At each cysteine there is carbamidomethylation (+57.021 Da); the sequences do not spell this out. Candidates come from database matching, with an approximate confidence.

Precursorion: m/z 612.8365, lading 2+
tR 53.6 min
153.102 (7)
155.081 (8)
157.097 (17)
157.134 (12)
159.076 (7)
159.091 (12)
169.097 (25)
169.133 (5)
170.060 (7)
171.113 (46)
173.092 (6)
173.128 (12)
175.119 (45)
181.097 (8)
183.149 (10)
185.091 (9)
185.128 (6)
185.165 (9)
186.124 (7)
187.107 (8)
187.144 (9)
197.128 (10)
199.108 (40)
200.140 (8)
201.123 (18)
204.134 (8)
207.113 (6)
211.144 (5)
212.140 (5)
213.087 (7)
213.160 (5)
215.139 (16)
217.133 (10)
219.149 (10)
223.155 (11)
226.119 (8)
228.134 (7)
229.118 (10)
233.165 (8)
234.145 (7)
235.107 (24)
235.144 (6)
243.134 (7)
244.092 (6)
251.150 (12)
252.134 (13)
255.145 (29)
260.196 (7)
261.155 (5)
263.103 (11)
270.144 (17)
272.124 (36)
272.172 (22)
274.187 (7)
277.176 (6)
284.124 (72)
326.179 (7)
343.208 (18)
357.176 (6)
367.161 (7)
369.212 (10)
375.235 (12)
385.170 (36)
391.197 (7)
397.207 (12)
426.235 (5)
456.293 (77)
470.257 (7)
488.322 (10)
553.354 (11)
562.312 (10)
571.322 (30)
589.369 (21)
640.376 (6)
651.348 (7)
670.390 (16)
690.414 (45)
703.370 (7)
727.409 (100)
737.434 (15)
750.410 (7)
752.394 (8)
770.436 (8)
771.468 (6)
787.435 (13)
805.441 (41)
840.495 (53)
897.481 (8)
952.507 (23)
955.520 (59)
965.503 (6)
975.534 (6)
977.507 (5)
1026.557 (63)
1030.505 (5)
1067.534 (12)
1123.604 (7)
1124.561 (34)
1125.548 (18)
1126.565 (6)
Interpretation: TPADLGVDIAPR
Estimated probability: 90%
Other possibilities: none
Modifications: none; Molecular formula: C53H89N15O18; Precursor error: +6.1 ppm; Matched intensity: 56%; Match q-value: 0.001; Precursor neutral mass: 1223.658 Da; Stretches of unproven order: none
Fragment annotation:
727.409	y7
456.293	y4
284.124	int. PAD
1026.557	y10
955.520	y9
840.495	y8
171.113	a2
175.119	y1
199.108	b2
272.124	int. GVD
385.170	b4
571.322	y5
255.145	y2-NH3
169.097	int. PA
272.172	y2
343.208	y3
201.123	int. DL-CO
270.144	b3
157.097	int. GV
670.390	y6
252.134	b3-H2O
157.134	int. IA-CO
397.207	int. PADL
229.118	int. DL
562.312	y11++
181.097	b2-H2O
326.179	y3-NH3
1123.604	y11
367.161	b4-H2O
185.128	int. IA
357.176	a4

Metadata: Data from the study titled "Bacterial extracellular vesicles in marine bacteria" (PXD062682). Conditions of this sample: organism: marine metagenome; setting: surface seawater, about 6 m depth, South Pacific Ocean. The peptides come from proteins digested with trypsin. Recorded with HCD fragmentation (instrument: Q Exactive HF).